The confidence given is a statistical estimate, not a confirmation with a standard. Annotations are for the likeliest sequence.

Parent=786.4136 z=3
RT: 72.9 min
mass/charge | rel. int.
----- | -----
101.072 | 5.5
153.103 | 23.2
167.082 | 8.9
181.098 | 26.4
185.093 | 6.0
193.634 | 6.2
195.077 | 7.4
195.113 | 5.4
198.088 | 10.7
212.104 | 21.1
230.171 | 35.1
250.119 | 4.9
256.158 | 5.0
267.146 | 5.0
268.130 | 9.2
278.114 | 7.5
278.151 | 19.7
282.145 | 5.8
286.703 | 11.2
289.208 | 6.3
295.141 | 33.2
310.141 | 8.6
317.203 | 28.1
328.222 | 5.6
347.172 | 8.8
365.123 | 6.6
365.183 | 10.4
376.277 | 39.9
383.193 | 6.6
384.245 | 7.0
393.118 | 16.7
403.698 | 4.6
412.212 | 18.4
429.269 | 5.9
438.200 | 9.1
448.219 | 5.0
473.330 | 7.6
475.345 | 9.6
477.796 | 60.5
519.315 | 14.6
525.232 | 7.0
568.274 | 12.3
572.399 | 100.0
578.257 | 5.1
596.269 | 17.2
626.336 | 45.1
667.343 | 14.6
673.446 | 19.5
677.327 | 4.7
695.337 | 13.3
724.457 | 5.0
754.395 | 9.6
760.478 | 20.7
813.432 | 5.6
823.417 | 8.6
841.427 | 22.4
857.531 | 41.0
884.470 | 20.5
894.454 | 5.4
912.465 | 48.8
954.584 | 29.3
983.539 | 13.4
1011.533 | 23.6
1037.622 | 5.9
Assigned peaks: imm. Q (101.072) | internal PS-H2O (167.082) | internal PS (185.093) | internal PP (195.113) | internal PN (212.104) | tag ion (230.171) | internal PPS (282.145) | y3++ (286.703) | a1 (289.208) | internal PPD (310.141) | b1 (317.203) | y4-H2O++ (328.222) | y1 (376.277) | internal PPST (383.193) | internal PNT(ph) (393.118) | y6++ (429.269) | internal PPDQ (438.200) | y2 (475.345) | y7++ (477.796) | y8-H3PO4++ (519.315) | internal PPDQS (525.232) | y3 (572.399) | internal PPDQSA (596.269) | b4 (626.336) | y4 (673.446) | b5 (754.395) | y5 (760.478) | a6 (813.432) | b6-H2O (823.417) | b6 (841.427) | y6 (857.531) | a7 (884.470) | b7-H2O (894.454) | b7 (912.465) | y7 (954.584) | a8 (983.539) | b8 (1011.533) | y8-H3PO4 (1037.622)
Leading candidate: (tmt)-SPPDQSAVPNT(ph)PPSTPVK(tmt)
Estimated confidence: 99%
Close rivals: none in contention
PTMs: a TMT 6/10/11-plex tag on the N-terminus, phosphorylation on T11 and a TMT 6/10/11-plex tag on K18
Chemical formula: C95[13C]8H168N23[15N]2O35P
Mass error: +4.6 ppm
Matched intensity: 73%
Backbone bonds with an ion: 13 of 17
Measured neutral mass: 2356.219 Da
Order not shown by the fragments: P2-D4, P9-T11

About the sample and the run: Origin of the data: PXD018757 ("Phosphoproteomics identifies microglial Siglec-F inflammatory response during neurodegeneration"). Origin (species): Mus musculus. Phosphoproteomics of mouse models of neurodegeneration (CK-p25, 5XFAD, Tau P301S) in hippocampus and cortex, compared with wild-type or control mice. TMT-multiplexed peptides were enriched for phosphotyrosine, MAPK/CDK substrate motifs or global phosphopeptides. The sample: method: TMT labelled, phosphopeptide enrichment, LC-MS/MS. Digested with trypsin. Spectra were acquired by HCD fragmentation.